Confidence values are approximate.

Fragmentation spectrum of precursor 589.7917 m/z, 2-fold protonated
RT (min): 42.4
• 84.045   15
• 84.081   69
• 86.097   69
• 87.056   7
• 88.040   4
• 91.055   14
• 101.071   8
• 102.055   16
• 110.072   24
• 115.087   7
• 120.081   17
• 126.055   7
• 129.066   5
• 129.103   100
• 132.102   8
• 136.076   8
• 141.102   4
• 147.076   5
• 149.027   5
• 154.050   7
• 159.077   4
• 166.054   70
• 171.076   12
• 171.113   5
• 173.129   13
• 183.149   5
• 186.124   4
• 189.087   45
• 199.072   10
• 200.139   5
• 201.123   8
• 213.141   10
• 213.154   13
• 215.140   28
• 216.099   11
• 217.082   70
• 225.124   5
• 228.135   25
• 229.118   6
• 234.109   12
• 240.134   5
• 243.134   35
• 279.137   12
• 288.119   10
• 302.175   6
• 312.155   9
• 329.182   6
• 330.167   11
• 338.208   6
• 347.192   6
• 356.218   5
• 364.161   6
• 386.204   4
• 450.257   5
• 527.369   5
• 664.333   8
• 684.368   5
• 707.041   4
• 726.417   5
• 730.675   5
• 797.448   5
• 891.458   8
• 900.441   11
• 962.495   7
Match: SEAGGLKQEIM[Oxidation] (99%)
Modifications: oxidation on M11 | Mass error: +3.4 ppm | Cleavages seen: 6 of 10 | Organism: Homo sapiens
Annotated peaks:
84.045,imm(E-H2O)
84.081,imm(K-NH3)
86.097,imm(L/I)
101.071,imm(Q)
102.055,imm(E)
166.054,y1
189.087,a2
199.072,b2-H2O
215.140,y2-CH4SO
217.082,b2
228.135,int(GGL)
279.137,y2
288.119,b3
386.204,b8++
664.333,y5
891.458,y8
900.441,b9
962.495,y9

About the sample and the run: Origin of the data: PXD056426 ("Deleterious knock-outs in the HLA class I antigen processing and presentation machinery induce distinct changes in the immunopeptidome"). The biological source of the sample is Homo sapiens. Sample details: strain: HAP1; material: cultured cells; extract: HLA class I immunopeptides (W6/32 immunoprecipitation). Protease treatment was omitted before the peptides were measured. Fragmentation by HCD; spectra measured on Q Exactive HF.